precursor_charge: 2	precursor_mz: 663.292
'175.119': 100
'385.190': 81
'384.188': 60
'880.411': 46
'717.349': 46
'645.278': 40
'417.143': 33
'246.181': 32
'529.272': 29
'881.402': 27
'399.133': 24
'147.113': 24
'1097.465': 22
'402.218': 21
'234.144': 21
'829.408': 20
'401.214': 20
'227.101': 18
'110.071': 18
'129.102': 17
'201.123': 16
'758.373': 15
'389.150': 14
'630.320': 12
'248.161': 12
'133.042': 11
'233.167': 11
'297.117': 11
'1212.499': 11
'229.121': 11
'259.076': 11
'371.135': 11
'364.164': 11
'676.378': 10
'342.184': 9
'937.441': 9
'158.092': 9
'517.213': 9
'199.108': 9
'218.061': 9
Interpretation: LDGC(+57.02)YSTPQER (0.95)
Modifications: carbamidomethylation on C4 | Calculated monoisotopic mass: 1324.5718 Da | Backbone bonds with an ion: 7 of 10 | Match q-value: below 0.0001 | Taxon: Bos taurus | Precursor neutral mass: 1324.569 Da | Residues whose order the peaks leave open: G3-C4, P8-E10
Peak identities: 133.042: imm. C(cam); 158.092: y1-NH3+; 175.119: y1+; 201.123: a2+; 229.121: b2+; 529.272: y4+; 630.320: y5+; 717.349: y6+; 880.411: y7+; 1097.465: y9+; 1212.499: y10+

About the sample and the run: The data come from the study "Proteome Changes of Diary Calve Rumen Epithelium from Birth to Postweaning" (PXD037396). This sample is of Bos taurus origin. Sample conditions: strain: Holstein; material: rumen epithelium. The peptides come from proteins digested with trypsin. Instrument: Q Exactive HF (fragmentation by HCD).